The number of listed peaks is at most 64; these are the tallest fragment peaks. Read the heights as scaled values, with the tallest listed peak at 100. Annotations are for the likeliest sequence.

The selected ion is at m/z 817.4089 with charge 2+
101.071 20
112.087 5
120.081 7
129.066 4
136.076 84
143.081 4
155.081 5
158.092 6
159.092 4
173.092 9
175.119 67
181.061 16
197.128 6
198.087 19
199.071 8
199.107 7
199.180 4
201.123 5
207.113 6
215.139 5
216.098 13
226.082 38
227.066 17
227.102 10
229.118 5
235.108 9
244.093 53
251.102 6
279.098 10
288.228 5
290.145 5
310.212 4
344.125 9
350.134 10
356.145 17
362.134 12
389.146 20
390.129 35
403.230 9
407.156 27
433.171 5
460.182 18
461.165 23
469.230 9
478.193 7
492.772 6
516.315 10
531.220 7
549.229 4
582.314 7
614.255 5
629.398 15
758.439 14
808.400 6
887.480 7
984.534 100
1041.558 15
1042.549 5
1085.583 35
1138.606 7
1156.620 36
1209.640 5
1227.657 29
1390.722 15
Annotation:
* 175.12 = y1 +R
* 290.15 = y2 +D
* 403.23 = y3 +L
* 516.32 = y4 +L
* 629.40 = y5 +L
* 758.44 = y6 +E
* 887.48 = y7 +E
* 984.53 = y8 +P
* 492.77 = y8^2
* 1085.58 = y9 +T
* 1156.62 = y10 +A
* 1227.66 = y11 +A
* 1390.72 = y12 +Y
* 244.09 = b2 +QD
* 407.16 = b3 +Y
* 478.19 = b4 +A
* 549.23 = b5 +A
* 158.09 = y1-17
* 1138.61 = y10-18
* 1209.64 = y11-18
* 226.08 = b2-18
* 227.07 = b2-17
* 389.15 = b3-18
* 390.13 = b3-17
* 460.18 = b4-18
* 461.17 = b4-17
* 531.22 = b5-18
* 101.07 = a1
* 216.10 = a2
* 808.40 = precursor-18^2
* 143.08 = AA internal
* 155.08 = AT-18 internal
* 173.09 = AT internal
* 199.11 = TP internal
* 201.12 = LD-28 internal
* 207.11 = YA-28 internal
* 227.10 = PE internal
* 229.12 = LD internal
* 235.11 = YA internal
* 251.10 = DY-28 internal
* 279.10 = DY internal
* 350.13 = DYA internal
* 356.15 = PEE internal
* 469.23 = PEEL internal
* 582.31 = PEELL internal
* 112.09 = imm R-17
* 136.08 = imm Y
Interpretation: QDYAATPEELLLDR, probability 0.99
Mods: none | Chemical formula: C71H112N18O26 | Calculated mass: 1632.7995 Da | Precursor error: +2.3 ppm | Bonds covered: 12 of 13 | Source protein: Catalase-peroxidase (katG, Q31MN3) | Residues the ladder does not order: Q1-D2

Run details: Sample source (organism): Synechococcus elongatus PCC 7942 = FACHB-805. Isolated thylakoid membranes digested in-solution with trypsin (Rapigest, ammonium bicarbonate), C18 StageTip desalting; nanoLC-MS/MS on a Q Exactive in data-dependent top-10 mode; label-free quantification in Progenesis QI. The protease used was trypsin. Tandem mass spectra were obtained on Q Exactive.